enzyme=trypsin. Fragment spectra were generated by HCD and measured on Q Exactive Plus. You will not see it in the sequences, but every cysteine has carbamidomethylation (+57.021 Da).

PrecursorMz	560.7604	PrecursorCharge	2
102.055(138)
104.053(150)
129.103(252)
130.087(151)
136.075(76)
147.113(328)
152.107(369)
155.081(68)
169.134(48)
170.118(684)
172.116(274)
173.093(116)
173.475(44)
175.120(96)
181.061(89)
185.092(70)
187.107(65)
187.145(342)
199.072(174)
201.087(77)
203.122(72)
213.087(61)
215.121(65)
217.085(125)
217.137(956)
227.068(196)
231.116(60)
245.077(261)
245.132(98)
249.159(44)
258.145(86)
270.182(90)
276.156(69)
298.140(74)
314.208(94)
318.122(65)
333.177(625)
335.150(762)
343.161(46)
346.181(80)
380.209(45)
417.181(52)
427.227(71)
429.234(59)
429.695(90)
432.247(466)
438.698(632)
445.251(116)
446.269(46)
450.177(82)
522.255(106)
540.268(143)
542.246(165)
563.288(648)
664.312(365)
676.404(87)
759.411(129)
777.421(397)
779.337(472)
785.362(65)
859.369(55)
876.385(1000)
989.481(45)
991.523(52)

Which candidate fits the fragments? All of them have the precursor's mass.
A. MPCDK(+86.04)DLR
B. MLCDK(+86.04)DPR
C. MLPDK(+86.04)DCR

Chosen: C (MLPDK(+86.04)DCR). Matched b and y fragment ions: 2 for A, 5 for B and 9 for C.

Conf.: 0.90
Fragment ions: 175.120 (y1), 335.150 (y2), 450.177 (y3), 664.312 (y4), 779.337 (y5), 876.385 (y6), 438.698 (y6++), 989.481 (y7), 245.132 (b2), 318.122 (y2-NH3), 859.369 (y6-NH3), 429.695 (y6-H2O++), 217.137 (a2), 542.246 (internal PDK(+86.04)D), 104.053 (Imm-M)